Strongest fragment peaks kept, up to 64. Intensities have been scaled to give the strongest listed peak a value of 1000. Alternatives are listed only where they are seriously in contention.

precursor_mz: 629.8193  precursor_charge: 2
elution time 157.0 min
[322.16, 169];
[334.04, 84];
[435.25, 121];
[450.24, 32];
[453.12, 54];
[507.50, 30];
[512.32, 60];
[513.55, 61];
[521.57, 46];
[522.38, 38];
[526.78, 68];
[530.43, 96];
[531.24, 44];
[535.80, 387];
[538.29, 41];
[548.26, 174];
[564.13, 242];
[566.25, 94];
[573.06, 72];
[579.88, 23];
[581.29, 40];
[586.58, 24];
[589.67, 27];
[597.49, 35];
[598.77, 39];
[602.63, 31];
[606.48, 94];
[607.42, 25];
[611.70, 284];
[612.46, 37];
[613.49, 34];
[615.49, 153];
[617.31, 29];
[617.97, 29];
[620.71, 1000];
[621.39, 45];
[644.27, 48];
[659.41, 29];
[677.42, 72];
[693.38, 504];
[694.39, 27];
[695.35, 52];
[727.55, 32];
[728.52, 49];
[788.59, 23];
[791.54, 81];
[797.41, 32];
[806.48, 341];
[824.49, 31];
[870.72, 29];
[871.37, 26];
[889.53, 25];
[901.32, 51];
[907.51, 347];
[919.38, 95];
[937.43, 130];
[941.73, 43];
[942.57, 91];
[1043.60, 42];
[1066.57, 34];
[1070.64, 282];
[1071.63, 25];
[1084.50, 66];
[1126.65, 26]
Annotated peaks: 322.16 (y2 +FR) | 435.25 (y3 +L) | 564.13 (y4 +E) | 693.38 (y5 +E) | 806.48 (y6 +L) | 907.51 (y7 +T) | 1070.64 (y8 +Y) | 535.80 (y8++) | 453.12 (b4) | 566.25 (b5 +L) | 695.35 (b6 +E) | 824.49 (b7 +E) | 937.43 (b8 +L) | 1084.50 (b9 +F) | 889.53 (y7-H2O) | 334.04 (b3-H2O) | 548.26 (b5-H2O) | 919.38 (b8-H2O) | 1066.57 (b9-H2O) | 538.29 (a5) | 620.71 (precursor-H2O++) | 694.39 (y5 isotope) | 1071.63 (y8 isotope)
Peptide matches: {"STYTLEELFR": "secure, 99%"}
Calculated mass: 1257.6241 Da
Precursor error: -0.1 ppm
Intensity explained: 67%
Backbone bonds with an ion: 8 of 9
Specificity: one end was not made by the enzyme
Order not fixed by the main ion series: S1-T2

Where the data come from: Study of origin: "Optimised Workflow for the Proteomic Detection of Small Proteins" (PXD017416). Sample conditions: organism: Bacillus subtilis; strain: 168 trp+; material: cells; extract: Arg-C digest; method: LTQ Orbitrap Elite, CID. Method used for fragmentation: CID. Expect fragment mass errors of up to 0.5 m/z.